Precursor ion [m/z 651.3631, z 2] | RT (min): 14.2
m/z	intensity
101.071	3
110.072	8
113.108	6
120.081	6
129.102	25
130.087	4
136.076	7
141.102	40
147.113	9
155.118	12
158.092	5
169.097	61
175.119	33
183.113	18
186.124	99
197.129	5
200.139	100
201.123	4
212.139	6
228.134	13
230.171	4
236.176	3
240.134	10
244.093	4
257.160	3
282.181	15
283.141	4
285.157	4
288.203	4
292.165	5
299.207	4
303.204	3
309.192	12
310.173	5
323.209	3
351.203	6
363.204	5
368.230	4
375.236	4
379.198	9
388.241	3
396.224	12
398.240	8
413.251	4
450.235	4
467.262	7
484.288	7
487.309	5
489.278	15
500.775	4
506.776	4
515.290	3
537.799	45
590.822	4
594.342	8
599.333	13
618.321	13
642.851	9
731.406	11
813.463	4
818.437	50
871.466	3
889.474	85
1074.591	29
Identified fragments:
175.12 y1+
288.20 y2+
375.24 y3+
489.28 y4+
618.32 y5+
731.41 y6+
818.44 y7+
889.47 y8+
1074.59 y9+
537.80 y9++
594.34 y10++
228.13 b2+
413.25 b3+
484.29 b4+
158.09 y1-NH3+
871.47 y8-H2O+
396.22 b3-NH3+
467.26 b4-NH3+
200.14 a2+
642.85 parent-NH3++
183.11 int(SL-H2O)
201.12 int(SL)
244.09 int(EN)
257.16 int(K[Carbamidomethyl]A)
299.21 int(LK[Carbamidomethyl])
Rank 1: NLK[Carbamidomethyl]ASLENSLR [probable, 90%]
Molecular formula: C54H96N18O19 | Monoisotopic mass: 1300.7099 Da | Error: +1.3 ppm | Bonds covered: 10 of 10 | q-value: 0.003 | Protein: Keratin, type I cytoskeletal 18 (KRT18, P05783) | Residues: 315-325 | Organism: Homo sapiens

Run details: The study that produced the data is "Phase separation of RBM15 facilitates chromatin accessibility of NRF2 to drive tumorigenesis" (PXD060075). This one is from Homo sapiens. The enzyme used for digestion was trypsin. Instrument = Q Exactive; fragmentation = HCD.